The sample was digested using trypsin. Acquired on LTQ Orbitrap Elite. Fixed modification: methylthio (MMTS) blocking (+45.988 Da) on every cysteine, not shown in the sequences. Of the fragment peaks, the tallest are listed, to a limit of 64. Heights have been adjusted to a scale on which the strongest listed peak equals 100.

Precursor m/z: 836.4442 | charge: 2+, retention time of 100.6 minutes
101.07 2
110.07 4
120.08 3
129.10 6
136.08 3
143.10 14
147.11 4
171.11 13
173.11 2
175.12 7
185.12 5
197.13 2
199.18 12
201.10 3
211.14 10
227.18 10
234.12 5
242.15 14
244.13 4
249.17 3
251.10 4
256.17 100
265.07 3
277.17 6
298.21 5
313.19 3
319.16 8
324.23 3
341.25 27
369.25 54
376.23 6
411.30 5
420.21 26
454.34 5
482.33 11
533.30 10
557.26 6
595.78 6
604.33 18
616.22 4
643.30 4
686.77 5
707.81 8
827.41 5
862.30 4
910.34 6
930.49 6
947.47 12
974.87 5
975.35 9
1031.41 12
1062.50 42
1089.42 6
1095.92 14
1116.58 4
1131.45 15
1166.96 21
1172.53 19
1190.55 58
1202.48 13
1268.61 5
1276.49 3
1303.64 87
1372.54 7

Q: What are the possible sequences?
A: AALILQDDEVAITGDK [secure, 99%]

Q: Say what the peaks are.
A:
101.07,Imm-Q
129.10,y1-H2O
147.11,y1
171.11,VA internal
199.18,LI-CO internal
227.18,LI internal
242.15,LQ internal
256.17,b3
298.21,ALI internal
319.16,y3
369.25,b4
411.30,ALIL internal
420.21,y4
454.34,a5
482.33,b5
533.30,y5
595.78,y11^2+
604.33,y6
947.47,y9
1062.50,y10
1172.53,y11-H2O
1190.55,y11
1303.64,y12